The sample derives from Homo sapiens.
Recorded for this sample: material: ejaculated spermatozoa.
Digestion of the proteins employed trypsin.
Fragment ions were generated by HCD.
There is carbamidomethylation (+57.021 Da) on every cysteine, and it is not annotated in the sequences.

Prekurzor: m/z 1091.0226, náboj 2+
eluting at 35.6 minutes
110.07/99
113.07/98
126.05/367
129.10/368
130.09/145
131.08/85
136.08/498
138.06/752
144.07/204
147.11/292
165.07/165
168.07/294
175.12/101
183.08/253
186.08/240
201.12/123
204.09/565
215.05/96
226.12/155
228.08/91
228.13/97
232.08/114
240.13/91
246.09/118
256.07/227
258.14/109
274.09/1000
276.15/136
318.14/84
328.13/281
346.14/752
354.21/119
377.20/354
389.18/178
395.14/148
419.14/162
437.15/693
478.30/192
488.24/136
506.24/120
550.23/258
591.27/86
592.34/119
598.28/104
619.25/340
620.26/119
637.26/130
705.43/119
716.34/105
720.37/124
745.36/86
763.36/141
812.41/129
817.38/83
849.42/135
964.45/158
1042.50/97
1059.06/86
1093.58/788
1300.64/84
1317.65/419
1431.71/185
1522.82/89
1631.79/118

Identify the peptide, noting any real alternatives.
(+42.01)-ACYLSINPQKDETLETEK - 99%

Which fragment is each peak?
- 274.09: b2+
- 437.15: b3+
- 136.08: immonium Y
- 1317.65: y11+
- 129.10: y1-H2O+
- 377.20: y3+
- 619.25: b5-H2O+
- 147.11: y1+
- 550.23: b4+
- 256.07: b2-H2O+
- 419.14: b3-H2O+
- 964.45: y8+
- 226.12: PQ internal
- 130.09: y1-NH3+
- 276.15: y2+
- 849.42: y7+
- 637.26: b5+
- 720.37: y6+
- 201.12: LS internal
- 506.24: y4+
- 354.21: PQK internal
- 246.09: a2+
- 1631.79: y14+
- 258.14: y2-H2O+
- 716.34: y12++
- 598.28: PQKDE internal
- 228.13: IN internal
- 1300.64: y11-NH3+